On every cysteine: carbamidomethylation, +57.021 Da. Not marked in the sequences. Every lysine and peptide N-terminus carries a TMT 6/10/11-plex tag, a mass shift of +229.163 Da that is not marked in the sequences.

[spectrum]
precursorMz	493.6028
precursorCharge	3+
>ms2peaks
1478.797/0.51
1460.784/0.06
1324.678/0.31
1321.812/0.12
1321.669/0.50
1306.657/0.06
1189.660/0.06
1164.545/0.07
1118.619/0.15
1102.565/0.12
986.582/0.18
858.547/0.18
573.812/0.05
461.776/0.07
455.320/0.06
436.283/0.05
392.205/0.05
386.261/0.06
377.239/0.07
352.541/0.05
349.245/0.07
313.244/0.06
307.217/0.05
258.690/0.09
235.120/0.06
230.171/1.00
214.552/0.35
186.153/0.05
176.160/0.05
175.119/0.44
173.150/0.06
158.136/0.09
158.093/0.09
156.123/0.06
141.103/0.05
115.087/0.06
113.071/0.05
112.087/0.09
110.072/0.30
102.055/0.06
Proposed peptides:
#1 FHKDCASR (0.99)
Modified residues: only the fixed ones | Formula: C58[13C]8H105N17[15N]2O17S | Theoretical neutral mass: 1477.7866 Da | Matched intensity: 50% | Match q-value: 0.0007 | Source protein: Histone-lysine N-methyltransferase EHMT1 (EHMT1, Q9H9B1) | Organism: Homo sapiens | Residues the ladder does not order: H2-K3, A6-S7
Assignments:
110.072: immonium H
112.087: immonium R-NH3
158.093: y1-NH3
175.119: y1
230.171: tag ion
349.245: a1
377.239: b1
436.283: b3++
573.812: b5++
986.582: b4
1102.565: y7
1478.797: precursor

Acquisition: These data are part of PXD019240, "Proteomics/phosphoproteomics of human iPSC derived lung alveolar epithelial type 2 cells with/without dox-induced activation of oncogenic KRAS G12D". The analysed material came from Homo sapiens. The sample: strain: iPSC line with NKX2-1 GFP and SFTPC tdTomato reporters; material: iPSC-derived alveolar epithelial type 2 cells; genotype: doxycycline-inducible KRAS G12D in AAVS1; extract: whole proteome; tmt mix: doxycycline vs vehicle. Digestion protease: trypsin. Data were collected on Q Exactive HF-X. The peak lists were processed by MaxQuant, which moves fragments of known charge to their 1+ m/z.